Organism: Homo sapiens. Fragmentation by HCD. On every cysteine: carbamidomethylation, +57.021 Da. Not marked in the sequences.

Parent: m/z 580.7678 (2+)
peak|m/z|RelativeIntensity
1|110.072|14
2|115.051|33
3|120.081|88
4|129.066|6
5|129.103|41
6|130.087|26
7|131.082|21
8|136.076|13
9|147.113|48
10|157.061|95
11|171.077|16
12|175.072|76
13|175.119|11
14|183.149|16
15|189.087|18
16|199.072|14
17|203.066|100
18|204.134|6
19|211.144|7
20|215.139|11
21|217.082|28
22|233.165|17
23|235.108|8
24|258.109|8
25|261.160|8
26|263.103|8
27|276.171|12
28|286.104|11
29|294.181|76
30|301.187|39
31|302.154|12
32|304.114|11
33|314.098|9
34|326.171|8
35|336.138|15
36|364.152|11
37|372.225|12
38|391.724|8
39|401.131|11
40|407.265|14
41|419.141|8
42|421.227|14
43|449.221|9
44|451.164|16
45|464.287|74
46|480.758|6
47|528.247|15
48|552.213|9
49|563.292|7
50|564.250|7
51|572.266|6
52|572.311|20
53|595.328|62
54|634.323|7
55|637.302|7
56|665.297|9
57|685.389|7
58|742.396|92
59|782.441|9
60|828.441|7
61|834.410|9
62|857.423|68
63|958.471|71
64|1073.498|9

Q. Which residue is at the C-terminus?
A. Lysine, i.e. K.

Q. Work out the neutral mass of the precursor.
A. Mass (neutral) 1159.521 Da, computed as (m/z − 1.00728) × 2.

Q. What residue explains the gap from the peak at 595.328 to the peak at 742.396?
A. Taking the difference yields 147.068, in agreement with phenylalanine (F), residue mass 147.068.

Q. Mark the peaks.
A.
203.066: b2
742.396: y6
120.081: immonium F
294.181: y2
175.072: a2
464.287: y4
958.471: y8
857.423: y7
595.328: y5
147.113: y1
129.103: y1-H2O
217.082: internal-DT
130.087: y1-NH3
189.087: internal-DT-CO
233.165: internal-LF-CO
451.164: internal-DFMG
336.138: internal-FMG
528.247: y9-H2O^2+
199.072: internal-DT-H2O
407.265: y3
302.154: internal-MGL
276.171: y2-H2O
364.152: internal-TDF
286.104: b3-H2O
304.114: b3
401.131: b4-H2O
1073.498: y9
449.221: internal-FMGL
419.141: b4
235.108: internal-DF-CO
263.103: internal-DF
261.160: internal-LF

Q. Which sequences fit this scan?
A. SDTDFMGLFK [99%]